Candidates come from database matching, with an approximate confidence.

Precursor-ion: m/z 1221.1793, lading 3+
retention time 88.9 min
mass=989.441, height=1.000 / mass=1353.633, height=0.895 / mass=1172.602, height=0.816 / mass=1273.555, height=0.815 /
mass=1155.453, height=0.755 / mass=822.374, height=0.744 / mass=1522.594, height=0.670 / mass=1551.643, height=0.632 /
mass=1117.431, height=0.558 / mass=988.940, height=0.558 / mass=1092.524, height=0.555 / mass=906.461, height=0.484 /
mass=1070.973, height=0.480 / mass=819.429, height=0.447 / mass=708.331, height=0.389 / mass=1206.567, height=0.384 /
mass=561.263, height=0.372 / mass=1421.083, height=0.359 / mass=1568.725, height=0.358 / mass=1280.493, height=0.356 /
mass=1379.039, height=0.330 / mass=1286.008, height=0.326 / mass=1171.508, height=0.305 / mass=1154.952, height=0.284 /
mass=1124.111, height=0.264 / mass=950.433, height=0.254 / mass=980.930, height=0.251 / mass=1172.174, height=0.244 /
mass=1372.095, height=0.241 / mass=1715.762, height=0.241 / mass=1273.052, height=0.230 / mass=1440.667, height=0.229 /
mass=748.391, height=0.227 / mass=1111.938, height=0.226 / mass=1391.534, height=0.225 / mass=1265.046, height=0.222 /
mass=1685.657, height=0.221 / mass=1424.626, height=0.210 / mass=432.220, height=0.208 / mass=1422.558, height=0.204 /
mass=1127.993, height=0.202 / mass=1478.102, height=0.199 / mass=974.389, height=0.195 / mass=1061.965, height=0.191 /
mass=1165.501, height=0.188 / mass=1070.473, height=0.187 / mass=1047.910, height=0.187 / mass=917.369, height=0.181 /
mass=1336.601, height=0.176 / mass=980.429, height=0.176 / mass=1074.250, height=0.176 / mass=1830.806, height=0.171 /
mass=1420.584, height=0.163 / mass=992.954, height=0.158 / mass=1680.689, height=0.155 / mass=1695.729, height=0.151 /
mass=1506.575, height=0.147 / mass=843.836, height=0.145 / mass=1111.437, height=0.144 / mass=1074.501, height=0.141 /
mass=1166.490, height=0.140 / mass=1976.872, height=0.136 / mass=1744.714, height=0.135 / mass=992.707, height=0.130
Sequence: (tmtpro)-SQNNASGENFSQM(ox)NFYNQYS(ph)GANFEQER (confidence 0.55); alternatively (tmtpro)-SQNNASGENFSQM(ox)NFYNQY(ph)SGANFEQER (confidence 0.45)
Protein: Inner membrane complex protein 1c, putative (PF3D7_1003600, Q8IK01); Species: Plasmodium falciparum; Measured neutral mass: 3660.516 Da
What each peak is for the leading candidate: 432.22 (y3), 561.26 (y4), 708.33 (y5), 822.37 (y6), 950.43 (y8), 1117.43 (y9), 1280.49 (y10), 1522.59 (y12), 1685.66 (y13), 1111.44 (y17(2+)), 1154.95 (y18(2+)), 748.39 (b4), 819.43 (b5), 906.46 (b6), 1092.52 (b8), 1206.57 (b9), 1353.63 (b10), 1440.67 (b11), 1568.73 (b12), 1715.76 (b13), 1976.87 (b15), 1391.53 (y11-NH3), 1424.63 (y12-H3PO4), 1336.60 (b10-NH3), 1111.94 (y17(2+) isotope), 1155.45 (y18(2+) isotope)

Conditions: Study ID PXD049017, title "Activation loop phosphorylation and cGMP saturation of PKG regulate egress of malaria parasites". The biological material was derived from Plasmodium falciparum 3D7. Experimental condition: strain: 3D7; material: schizonts; treatment: compound 2 for 2 h then washout for 15 min; extract: phosphopeptides (SMOAC TiO2 and Fe-NTA), high pH reversed-phase fraction; tmt mix: PKG-GFP control, pkg T695A and pkg T695E lines (rapamycin treated), 3 biological x 2 technical replicates; fraction: 4. Protein digestion was performed with trypsin. Fragmentation was carried out by CID, with Orbitrap Eclipse as the instrument.